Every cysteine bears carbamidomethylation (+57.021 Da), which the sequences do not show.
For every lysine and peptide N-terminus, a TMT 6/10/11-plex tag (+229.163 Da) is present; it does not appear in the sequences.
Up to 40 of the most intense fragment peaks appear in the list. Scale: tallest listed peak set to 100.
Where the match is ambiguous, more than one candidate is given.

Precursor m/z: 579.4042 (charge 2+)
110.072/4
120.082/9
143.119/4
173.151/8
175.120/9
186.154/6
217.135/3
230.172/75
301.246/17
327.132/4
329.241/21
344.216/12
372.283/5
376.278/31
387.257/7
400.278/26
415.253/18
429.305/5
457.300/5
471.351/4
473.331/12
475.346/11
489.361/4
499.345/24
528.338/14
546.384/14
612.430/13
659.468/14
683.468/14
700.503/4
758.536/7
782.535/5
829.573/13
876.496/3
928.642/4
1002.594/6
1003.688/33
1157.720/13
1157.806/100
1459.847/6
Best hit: VAVLAVK - confident
Error: -0.9 ppm
Share of listed intensity explained: 67%
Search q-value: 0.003
From protein: ATP synthase subunit b (atpF, Q0K5M3)
Location: 124-130
Species: Cupriavidus necator
Observed mass: 1156.794 Da
Cleavage: one end was not made by the enzyme
Assignments:
376.278  y1
475.346  y2
546.384  y3
659.468  y4
758.536  y5
829.573  y6
329.241  b1
400.278  b2
499.345  b3
612.430  b4
683.468  b5
782.535  b6
301.246  a1
372.283  a2
471.351  a3
1157.806  precursor
230.172  intact tag

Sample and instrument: Origin (species): Cupriavidus necator H16. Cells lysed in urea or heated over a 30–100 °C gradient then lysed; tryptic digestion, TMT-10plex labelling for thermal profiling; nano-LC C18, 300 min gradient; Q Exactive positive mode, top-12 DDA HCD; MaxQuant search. Sample details: strain: H16; material: cells. Digestion of the proteins employed trypsin. Data acquired on Q Exactive. Fragment peaks have been charge-reduced to 1+ wherever their charge could be determined.